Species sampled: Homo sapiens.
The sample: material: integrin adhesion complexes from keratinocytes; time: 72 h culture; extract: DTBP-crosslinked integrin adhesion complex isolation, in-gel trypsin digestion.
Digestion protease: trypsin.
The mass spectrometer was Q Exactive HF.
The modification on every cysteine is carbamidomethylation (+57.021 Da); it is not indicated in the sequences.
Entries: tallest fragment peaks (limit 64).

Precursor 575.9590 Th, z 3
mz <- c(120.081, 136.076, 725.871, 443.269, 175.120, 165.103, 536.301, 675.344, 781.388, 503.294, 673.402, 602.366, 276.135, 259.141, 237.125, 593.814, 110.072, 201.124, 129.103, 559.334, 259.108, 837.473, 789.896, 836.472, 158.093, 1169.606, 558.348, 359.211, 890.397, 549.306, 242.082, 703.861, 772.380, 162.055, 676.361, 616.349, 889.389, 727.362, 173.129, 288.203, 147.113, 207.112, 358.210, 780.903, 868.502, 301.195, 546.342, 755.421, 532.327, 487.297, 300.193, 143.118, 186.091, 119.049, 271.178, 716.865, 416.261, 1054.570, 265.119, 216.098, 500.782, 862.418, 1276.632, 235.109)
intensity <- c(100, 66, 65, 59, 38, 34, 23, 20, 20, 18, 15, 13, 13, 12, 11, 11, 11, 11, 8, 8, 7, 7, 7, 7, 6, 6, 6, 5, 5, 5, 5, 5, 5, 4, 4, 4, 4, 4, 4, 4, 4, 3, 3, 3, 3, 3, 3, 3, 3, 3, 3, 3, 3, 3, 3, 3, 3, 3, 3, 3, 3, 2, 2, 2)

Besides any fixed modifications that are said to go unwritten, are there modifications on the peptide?
No modification to report.

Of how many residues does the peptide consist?
14 residues.

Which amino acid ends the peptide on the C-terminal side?
R = arginine.

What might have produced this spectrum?
FQTYDADLREQALR [near certain]

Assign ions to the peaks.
{"imm F": 120.081, "imm Y": 136.076, "y12++": 725.871, "y7++": 443.269, "y1": 175.120, "y9++": 536.301, "y11++": 675.344, "y13-NH3++": 781.388, "b2": 276.135, "int. TY-CO": 237.125, "y10++": 593.814, "b2-NH3": 259.108, "y13++": 789.896, "y1-NH3": 158.093, "y5": 616.349, "y2": 288.203, "y7-NH3": 868.502, "y6-NH3": 755.421, "y4": 487.297, "y2-NH3": 271.178, "y12-H2O++": 716.865, "y9-NH3": 1054.570, "int. TY": 265.119, "y8++": 500.782}